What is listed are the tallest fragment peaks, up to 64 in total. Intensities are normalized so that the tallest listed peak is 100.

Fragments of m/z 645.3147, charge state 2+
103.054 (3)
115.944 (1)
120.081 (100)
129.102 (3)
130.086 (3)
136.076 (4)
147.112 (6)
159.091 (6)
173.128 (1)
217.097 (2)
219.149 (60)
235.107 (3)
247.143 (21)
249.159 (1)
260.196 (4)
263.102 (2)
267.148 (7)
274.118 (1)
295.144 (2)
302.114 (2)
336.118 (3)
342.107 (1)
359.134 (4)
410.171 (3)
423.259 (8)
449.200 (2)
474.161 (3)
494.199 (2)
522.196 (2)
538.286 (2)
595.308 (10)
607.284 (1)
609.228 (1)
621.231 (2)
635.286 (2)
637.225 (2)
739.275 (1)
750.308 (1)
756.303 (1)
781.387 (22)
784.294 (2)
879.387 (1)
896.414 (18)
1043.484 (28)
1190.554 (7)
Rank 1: VFFDWGDYLK
Probability correct: 99%
Lower-ranked matches: none close
Elemental formula: C65H84N12O16
Theoretical neutral mass: 1288.6128 Da
Precursor mass error: +1.6 ppm
Share of listed intensity explained: 93%
Bond coverage: 9 of 9
Precursor neutral mass: 1288.615 Da
Order taken from the database: none
Annotated peaks: 120.081 (imm F); 129.102 (y1-H2O); 130.086 (y1-NH3); 136.076 (imm Y); 147.112 (y1); 159.091 (imm W); 219.149 (a2); 235.107 (FD-CO internal); 247.143 (b2); 260.196 (y2); 263.102 (FD internal); 267.148 (FF-CO internal); 274.118 (DW-CO internal); 295.144 (FF internal); 302.114 (DW internal); 336.118 (GDY internal); 359.134 (DWG internal); 410.171 (FFD internal); 423.259 (y3); 449.200 (GDYL internal); 474.161 (DWGD internal); 522.196 (WGDY internal); 538.286 (y4); 595.308 (y5); 781.387 (y6); 879.387 (y7-NH3); 896.414 (y7); 1043.484 (y8); 1190.554 (y9)

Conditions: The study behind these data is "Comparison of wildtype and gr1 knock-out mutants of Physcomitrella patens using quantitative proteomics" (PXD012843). Species: Physcomitrium patens. Sample conditions: material: protonema; treatment: high light; time: 1 h; mixed genotypes: wild type background (plastid roGFP2 sensor line) and gr1 knockout. The proteins underwent trypsin digestion. The fragmentation method was HCD, and the measurements were made on Q Exactive.